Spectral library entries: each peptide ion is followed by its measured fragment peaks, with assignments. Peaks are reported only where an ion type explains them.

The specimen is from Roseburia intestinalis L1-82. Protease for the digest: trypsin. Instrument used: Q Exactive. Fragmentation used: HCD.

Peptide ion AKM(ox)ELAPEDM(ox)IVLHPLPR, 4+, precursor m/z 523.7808
[169.097]=0.029 internal AP
[175.119]=0.110 y1
[185.165]=0.198 internal IV-CO
[199.107]=0.128 internal PE-CO
[200.139]=0.079 b2
[213.159]=0.167 internal IV
[227.102]=0.123 internal PE
[241.658]=0.073 y4^2
[249.090]=0.030 internal M(ox)E-CO
[251.150]=0.032 internal LH
[255.145]=0.141 y2-NH3
[263.069]=0.120 internal DM(ox)
[272.171]=0.184 y2
[277.085]=0.135 internal M(ox)E
[310.187]=0.096 y5^2
[342.129]=0.167 internal PED
[374.101]=0.058 internal EDM(ox)-H2O
[376.153]=0.057 internal DM(ox)I
[385.256]=0.047 y3
[390.169]=0.138 internal M(ox)EL
[392.112]=0.046 internal EDM(ox)
[412.218]=0.030 b4-CH4SO
[416.263]=0.042 y7^2
[459.190]=0.035 b4-NH3
[461.206]=0.061 internal M(ox)ELA
[472.803]=0.040 y8^2
[475.222]=0.041 internal DM(ox)IV
[476.215]=0.092 b4
[478.259]=0.133 y12^3
[482.308]=1.000 y4
[489.164]=0.098 internal PEDM(ox)
[546.324]=0.037 y9^2
[561.309]=0.040 a5
[571.290]=0.032 b5-H2O
[571.838]=0.051 y10-CH4SO^2
[589.300]=0.144 b5
[596.341]=0.074 b6-CH4SO
[602.248]=0.091 internal PEDM(ox)I
[603.836]=0.089 y10^2
[619.367]=0.344 y5
[632.340]=0.057 a6
[636.358]=0.032 y11-CH4SO^2
[642.329]=0.029 b6-H2O
[659.352]=0.042 y11-H2O^2
[660.338]=0.169 b6
[668.356]=0.064 y11^2
[684.884]=0.079 y12-CH4SO^2
[701.316]=0.100 internal PEDM(ox)IV
[716.885]=0.123 y12^2
[732.450]=0.259 y6
[831.519]=0.203 y7
[944.602]=0.070 y8
[1142.663]=0.041 y10-CH4SO
Posterior probability: 0.99

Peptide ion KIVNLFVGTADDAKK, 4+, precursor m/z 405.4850
[120.081]=1.000 imm. F
[129.102]=0.455 y1-H2O
[130.086]=0.068 y1-NH3
[147.113]=0.121 y1
[214.192]=0.018 a2
[219.149]=0.076 b4-H2O^2
[242.186]=0.018 b2
[258.145]=0.022 internal VGT
[302.098]=0.031 internal ADD
[324.172]=0.022 y6^2
[327.202]=0.033 internal IVN
[341.255]=0.025 b3
[346.245]=0.035 y3
[366.178]=0.019 y7-NH3^2
[394.202]=0.022 y8-H2O^2
[403.206]=0.034 y8^2
[438.272]=0.078 b4-NH3
[443.733]=0.022 y9-H2O^2
[455.298]=0.038 b4
[461.272]=0.020 y4
[551.355]=0.022 b5-NH3
[568.382]=0.174 b5
[576.299]=0.067 y5
[647.337]=0.169 y6
[715.455]=0.028 b6
[805.407]=0.092 y8
Posterior probability: 0.99

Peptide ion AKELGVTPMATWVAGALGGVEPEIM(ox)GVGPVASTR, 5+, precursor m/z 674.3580
[240.134]=0.033 internal GVT-H2O
[254.150]=0.063 internal VGP
[258.145]=0.035 internal GVT
[276.166]=0.040 y2
[286.122]=0.043 internal MAT-H2O
[286.139]=0.032 internal GVE
[299.171]=0.032 internal VAGA
[300.137]=0.068 internal PMA
[304.132]=0.094 internal MAT
[315.682]=0.197 y6^2
[329.181]=0.050 b3
[340.186]=0.127 internal PEI
[343.161]=0.079 internal GGVE
[344.193]=0.083 y7^2
[353.218]=0.044 internal VGPV
[363.199]=0.164 y3
[371.229]=0.034 internal KEL
[399.222]=0.046 internal ELGV
[401.184]=0.057 internal TPMA
[434.235]=0.397 y4
[442.267]=0.035 b4
[456.246]=0.038 internal PVAST
[487.221]=0.093 internal PEIM(ox)
[533.304]=0.142 y5
[544.242]=0.064 internal PEIM(ox)G
[552.297]=0.033 y11^2
[570.363]=0.031 a6
[598.355]=0.155 b6
[630.357]=0.348 y6
[633.346]=0.048 y13-CH4SO^2
[634.330]=0.048 b12-H2O^2
[665.344]=0.329 y13^2
[670.356]=0.038 y7-NH3
[681.394]=0.060 b7-H2O
[686.333]=0.061 internal PMATWV
[687.378]=1.000 y7
[699.404]=0.130 b7
[756.897]=0.033 b15^2
[783.406]=0.032 b16-H2O^2
[786.445]=0.070 y8
[843.468]=0.373 y9
[926.504]=0.111 y10-CH4SO
[990.504]=0.155 y10
[998.528]=0.044 b10
[1081.566]=0.043 b11-H2O
[1099.580]=0.078 b11
[1103.591]=0.051 y11
[1265.686]=0.054 y13-CH4SO
[1286.656]=0.041 y26^2
[1329.684]=0.078 y13
Posterior probability: 0.99

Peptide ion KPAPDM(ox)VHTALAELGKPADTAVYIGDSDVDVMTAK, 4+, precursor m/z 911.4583
[263.139]=0.069 internal VY
[277.154]=0.116 internal YI
[279.181]=0.046 b3-H2O
[284.124]=0.242 internal APD
[286.139]=0.058 internal IGD
[297.192]=0.049 b3
[314.170]=0.045 internal LAE
[319.198]=0.161 y3
[334.176]=0.057 internal AVY
[375.113]=0.040 internal GDSD
[385.170]=0.076 internal PADT
[417.161]=0.096 internal DSDV
[432.225]=0.044 y4-H2O
[446.721]=0.062 b8^2
[450.237]=0.211 y4
[456.209]=0.161 internal PADTA
[497.245]=0.070 b9^2
[509.272]=0.053 b5
[523.759]=0.066 b10-H2O^2
[532.763]=0.129 b10^2
[549.306]=0.180 y5
[555.277]=0.102 internal PADTAV
[589.305]=0.205 b11^2
[624.827]=0.107 b12^2
[664.332]=0.118 y6
[689.343]=0.223 b13^2
[711.033]=0.112 b21^3
[711.366]=0.181 b21^3 isotope
[744.058]=0.041 b22^3
[745.885]=0.115 b14^2
[763.403]=0.097 y7
[774.399]=0.088 b15^2
[878.424]=0.098 y8
[892.432]=0.052 b8
[893.449]=0.026 b26^3
[965.459]=0.175 y9
[993.488]=0.027 b9
[1057.042]=0.046 b21-H2O^2
[1066.049]=0.194 b21^2
[1080.485]=0.224 y10
[1106.574]=0.054 b22-H2O^2
[1115.580]=0.279 b22^2
[1119.494]=0.063 y11-H2O
[1137.508]=1.000 y11
[1177.604]=0.048 b11
[1188.604]=0.046 b23-NH3^2
[1197.114]=0.124 b23^2
[1197.615]=0.217 b23^2 isotope
[1250.595]=0.242 y12
[1377.675]=0.051 b13
[1413.656]=0.194 y13
[1490.764]=0.044 b14
Posterior probability: 0.99